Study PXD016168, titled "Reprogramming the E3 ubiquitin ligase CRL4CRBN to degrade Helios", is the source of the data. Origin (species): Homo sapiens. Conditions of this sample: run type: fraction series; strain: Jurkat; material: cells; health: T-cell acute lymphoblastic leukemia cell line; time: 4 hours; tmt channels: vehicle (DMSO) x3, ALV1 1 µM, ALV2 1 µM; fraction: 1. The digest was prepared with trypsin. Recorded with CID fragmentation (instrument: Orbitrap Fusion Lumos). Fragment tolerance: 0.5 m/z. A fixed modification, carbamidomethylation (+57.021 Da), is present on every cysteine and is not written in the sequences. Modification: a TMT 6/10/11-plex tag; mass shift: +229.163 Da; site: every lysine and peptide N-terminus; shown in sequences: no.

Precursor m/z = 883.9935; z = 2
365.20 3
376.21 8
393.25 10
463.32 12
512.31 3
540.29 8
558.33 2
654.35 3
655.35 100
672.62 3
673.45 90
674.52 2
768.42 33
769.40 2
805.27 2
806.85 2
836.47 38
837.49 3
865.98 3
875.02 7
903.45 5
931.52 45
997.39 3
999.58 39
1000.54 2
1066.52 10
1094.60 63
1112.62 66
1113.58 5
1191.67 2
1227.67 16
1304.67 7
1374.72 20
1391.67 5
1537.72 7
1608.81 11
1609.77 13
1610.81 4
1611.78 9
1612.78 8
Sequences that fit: {"YFDIYYPLSK": "99%"}
Modifications: only the fixed ones
Elemental formula: C82[13C]8H129N13[15N]2O21
Calculated monoisotopic mass: 1765.9697 Da
Error: +1.6 ppm
Backbone bonds with an ion: 9 of 9
From protein: Endoplasmic reticulum aminopeptidase 2 (ERAP2, Q6P179)
Species: Homo sapiens
Neutral mass: 1765.972 Da
Residues whose order the peaks leave open: none
Assignments: 365.20 = a1, 376.21 = y1, 393.25 = b1, 463.32 = y2, 512.31 = a2, 540.29 = b2, 558.33 = y3-H2O, 655.35 = b3, 673.45 = y4, 674.52 = y4 isotope, 768.42 = b4, 769.40 = b4 isotope, 836.47 = y5, 837.49 = y5 isotope, 875.02 = parent-H2O 2+, 903.45 = a5, 931.52 = b5, 999.58 = y6, 1000.54 = y6 isotope, 1066.52 = a6, 1094.60 = b6, 1112.62 = y7, 1113.58 = y7 isotope, 1191.67 = b7, 1227.67 = y8, 1304.67 = b8, 1374.72 = y9, 1391.67 = b9